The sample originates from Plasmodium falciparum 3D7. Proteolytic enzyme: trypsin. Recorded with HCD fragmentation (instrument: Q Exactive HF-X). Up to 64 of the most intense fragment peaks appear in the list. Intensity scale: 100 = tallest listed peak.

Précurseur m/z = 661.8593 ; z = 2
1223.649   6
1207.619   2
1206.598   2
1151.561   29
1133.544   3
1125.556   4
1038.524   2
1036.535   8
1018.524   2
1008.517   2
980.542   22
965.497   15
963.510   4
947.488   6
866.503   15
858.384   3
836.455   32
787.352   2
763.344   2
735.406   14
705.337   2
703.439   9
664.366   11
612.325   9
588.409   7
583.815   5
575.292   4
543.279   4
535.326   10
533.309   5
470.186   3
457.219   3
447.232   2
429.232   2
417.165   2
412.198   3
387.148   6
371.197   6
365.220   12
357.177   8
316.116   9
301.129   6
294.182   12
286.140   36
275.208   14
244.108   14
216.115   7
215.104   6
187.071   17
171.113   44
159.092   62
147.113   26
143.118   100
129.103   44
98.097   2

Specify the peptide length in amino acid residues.
11 residues in total.

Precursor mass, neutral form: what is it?
Multiplying (m/z − 1.00728) by 2 gives a neutral mass of 1321.704 Da.

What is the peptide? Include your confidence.
1. VGWNYDTLVKK - 99%

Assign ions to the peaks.
129.103 a2, 147.113 y1, 159.092 imm(W), 275.208 y2, 429.232 int. DTLV, 457.219 b4, 583.815 y9²⁺, 588.409 y5, 612.325 y10²⁺, 703.439 y6, 866.503 y7, 963.510 y8-NH3, 980.542 y8, 1223.649 y10

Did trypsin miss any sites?
It contains 1, located after K10.

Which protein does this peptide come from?
60S ribosomal protein L13, putative (PF3D7_1004000, Q8IJZ7), residues 144 to 154.